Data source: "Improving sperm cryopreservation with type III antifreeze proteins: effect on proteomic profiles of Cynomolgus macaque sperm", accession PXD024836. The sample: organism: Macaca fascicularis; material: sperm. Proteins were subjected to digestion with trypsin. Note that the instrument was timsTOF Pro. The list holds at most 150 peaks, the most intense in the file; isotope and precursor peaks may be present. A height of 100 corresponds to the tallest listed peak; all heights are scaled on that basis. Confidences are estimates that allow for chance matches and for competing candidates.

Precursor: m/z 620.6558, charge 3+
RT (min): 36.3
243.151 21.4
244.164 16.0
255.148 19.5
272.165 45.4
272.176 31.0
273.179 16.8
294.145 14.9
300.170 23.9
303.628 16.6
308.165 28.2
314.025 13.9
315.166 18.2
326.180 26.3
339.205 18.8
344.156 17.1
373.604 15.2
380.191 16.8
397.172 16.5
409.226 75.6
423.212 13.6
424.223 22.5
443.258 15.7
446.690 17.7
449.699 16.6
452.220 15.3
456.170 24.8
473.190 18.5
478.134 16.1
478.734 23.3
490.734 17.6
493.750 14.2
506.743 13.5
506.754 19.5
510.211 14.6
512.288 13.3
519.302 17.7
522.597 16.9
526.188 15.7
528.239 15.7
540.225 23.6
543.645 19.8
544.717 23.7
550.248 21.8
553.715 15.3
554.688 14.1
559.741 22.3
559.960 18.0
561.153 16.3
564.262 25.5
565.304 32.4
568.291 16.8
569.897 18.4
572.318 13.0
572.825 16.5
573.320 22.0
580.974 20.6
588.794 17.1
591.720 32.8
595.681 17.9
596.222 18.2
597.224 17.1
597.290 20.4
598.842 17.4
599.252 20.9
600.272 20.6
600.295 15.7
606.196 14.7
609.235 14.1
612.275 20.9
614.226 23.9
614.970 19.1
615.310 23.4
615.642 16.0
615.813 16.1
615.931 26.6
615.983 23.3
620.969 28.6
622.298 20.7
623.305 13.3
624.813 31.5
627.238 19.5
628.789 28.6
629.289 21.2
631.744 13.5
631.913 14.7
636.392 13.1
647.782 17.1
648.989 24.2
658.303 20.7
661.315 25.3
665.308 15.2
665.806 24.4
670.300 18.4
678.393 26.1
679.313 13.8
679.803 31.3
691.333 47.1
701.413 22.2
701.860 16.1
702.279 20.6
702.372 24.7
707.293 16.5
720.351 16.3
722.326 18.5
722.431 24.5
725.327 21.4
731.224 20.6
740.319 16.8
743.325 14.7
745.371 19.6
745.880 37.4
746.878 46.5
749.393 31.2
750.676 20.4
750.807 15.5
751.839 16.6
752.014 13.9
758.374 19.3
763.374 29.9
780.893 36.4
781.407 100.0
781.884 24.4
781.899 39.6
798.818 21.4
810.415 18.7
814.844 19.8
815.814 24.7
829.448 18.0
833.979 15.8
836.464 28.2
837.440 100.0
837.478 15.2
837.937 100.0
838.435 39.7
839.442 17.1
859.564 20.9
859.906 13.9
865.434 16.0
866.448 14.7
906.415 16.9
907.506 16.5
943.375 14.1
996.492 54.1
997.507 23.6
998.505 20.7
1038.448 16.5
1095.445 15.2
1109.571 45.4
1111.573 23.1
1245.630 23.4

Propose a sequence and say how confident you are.
#1 WLASVGHIC[+57.0215]GGSLIHPR (99%)

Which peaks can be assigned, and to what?
272.18 -> y2 | 409.23 -> y3 | 722.43 -> y6 | 836.46 -> y8 | 996.49 -> y9 | 1109.57 -> y10 | 701.86 -> y13++ | 745.37 -> y14++ | 780.89 -> y15++ | 837.44 -> y16++ | 300.17 -> b2 | 255.15 -> y2-NH3 | 614.97 -> p-NH3+++ | 615.31 -> p-NH3+++ iso1 | 615.64 -> p-NH3+++ iso2 | 837.94 -> y16++ iso1 | 838.44 -> y16++ iso2

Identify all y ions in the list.
y2, y3, y6, y8, y9, y10, y13, y14, y15 and y16.